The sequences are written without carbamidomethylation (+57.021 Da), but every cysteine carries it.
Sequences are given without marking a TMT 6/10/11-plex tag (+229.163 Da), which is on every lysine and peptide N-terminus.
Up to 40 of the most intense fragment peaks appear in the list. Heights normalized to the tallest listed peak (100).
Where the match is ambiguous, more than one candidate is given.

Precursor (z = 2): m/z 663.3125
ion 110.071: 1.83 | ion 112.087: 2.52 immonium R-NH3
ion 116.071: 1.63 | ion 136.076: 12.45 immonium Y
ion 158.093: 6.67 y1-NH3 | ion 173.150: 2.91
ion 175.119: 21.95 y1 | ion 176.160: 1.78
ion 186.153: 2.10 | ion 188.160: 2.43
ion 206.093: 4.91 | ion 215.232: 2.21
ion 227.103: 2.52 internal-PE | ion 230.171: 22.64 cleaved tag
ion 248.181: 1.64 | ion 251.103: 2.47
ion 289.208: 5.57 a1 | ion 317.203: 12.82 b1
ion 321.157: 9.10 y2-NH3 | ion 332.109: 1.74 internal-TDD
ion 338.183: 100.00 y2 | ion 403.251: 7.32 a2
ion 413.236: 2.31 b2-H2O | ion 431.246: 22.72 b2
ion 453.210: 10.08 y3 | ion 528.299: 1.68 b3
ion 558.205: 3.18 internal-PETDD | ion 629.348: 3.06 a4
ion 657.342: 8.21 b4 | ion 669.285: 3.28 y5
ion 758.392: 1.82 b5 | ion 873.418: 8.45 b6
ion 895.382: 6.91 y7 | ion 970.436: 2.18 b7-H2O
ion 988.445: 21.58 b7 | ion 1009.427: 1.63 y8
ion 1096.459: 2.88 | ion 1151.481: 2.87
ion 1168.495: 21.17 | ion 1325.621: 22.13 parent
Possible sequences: {"SNPETDDYR": "almost certain"}
Monoisotopic mass: 1324.6098 Da
Error: +0.5 ppm
Matched intensity: 86%
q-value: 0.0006
Protein's organism: Homo sapiens
Order not fixed by the main ion series: none

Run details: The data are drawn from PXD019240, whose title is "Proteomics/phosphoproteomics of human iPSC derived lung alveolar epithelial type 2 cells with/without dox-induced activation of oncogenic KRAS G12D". Organism: Homo sapiens. Sample conditions: strain: iPSC line with NKX2-1 GFP and SFTPC tdTomato reporters; material: iPSC-derived alveolar epithelial type 2 cells; genotype: doxycycline-inducible KRAS G12D in AAVS1; extract: whole proteome; tmt mix: doxycycline vs vehicle. The proteins had been digested by trypsin. Spectrometer: Q Exactive HF-X. Multiply charged fragments may be listed at their singly charged m/z, since the data were charge-deconvoluted.